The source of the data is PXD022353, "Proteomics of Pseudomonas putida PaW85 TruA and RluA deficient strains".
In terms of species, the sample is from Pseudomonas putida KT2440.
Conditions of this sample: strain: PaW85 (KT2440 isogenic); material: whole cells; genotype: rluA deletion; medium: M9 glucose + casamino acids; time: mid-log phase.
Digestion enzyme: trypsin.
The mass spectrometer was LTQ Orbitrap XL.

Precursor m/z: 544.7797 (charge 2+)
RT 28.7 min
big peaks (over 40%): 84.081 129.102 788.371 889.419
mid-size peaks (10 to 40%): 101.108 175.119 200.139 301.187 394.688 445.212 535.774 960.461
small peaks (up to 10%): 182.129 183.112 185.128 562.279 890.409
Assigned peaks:
y6+	788.371
imm K-NH3	84.081
y7+	889.419
p-H2O++	535.774
b2+	200.139
y8+	960.461
y6++	394.688
y7++	445.212
b3+	301.187
y1+	175.119
a1+	101.108
y4+	562.279
b2-H2O+	182.129
b2-NH3+	183.112
Candidates: {"KATPEQMQR": "confident, 99%"}
Chemical formula: C44H77N15O15S
Precursor mass error: +0.4 ppm
Cleavages seen: 5 of 8